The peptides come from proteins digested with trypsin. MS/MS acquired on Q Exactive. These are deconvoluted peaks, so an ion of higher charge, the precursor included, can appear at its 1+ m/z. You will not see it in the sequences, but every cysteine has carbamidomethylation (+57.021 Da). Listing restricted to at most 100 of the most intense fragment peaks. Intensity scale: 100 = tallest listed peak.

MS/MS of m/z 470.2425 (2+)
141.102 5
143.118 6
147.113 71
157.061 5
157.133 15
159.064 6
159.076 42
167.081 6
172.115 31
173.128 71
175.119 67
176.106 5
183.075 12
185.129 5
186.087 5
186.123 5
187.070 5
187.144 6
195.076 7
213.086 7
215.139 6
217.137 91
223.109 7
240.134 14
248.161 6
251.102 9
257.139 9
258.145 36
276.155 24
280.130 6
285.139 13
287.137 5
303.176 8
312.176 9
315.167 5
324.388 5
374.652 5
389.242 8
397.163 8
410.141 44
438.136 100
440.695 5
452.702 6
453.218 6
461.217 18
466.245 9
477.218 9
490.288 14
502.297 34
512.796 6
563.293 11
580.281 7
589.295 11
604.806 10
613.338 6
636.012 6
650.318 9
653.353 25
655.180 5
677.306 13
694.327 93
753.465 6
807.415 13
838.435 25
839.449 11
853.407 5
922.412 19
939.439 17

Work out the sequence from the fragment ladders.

The precursor ion (m/z 470.2425, charge 2+) has a neutral mass of 938.470 Da.

y series, read from the C-terminus, starting from water plus a proton (19.018):
y1 147.113: +128.095 = K
y2 276.155: +129.042 = E
y3 389.242: +113.087 = L/I
y4 490.288: +101.046 = T
y5 653.353: +163.065 = Y
y7 838.435: +185.082 = a gap that could be A + N, or G + Q
From the final y ion to the full peptide (MH+): 101.04 = T

The b series goes from the N-terminus, and its starting value is a proton (1.007):
b2 159.076: +158.069 = a gap that could be A + S, or G + T
b3 287.137: +128.061 = Q

b 159.076 plus y 838.435 differs from the neutral mass plus two protons by 57.03 = G

With a calculated mass of 938.471 Da, TGQYTIEK is the matched peptide. Caveat: nothing in these steps tells L from I.

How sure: high
Identified fragments: y1 = 147.113, y2 = 276.155, y3 = 389.242, y4 = 490.288, y5 = 653.353, y7 = 838.435, b2 = 159.076, b3 = 287.137, y2-H2O = 258.145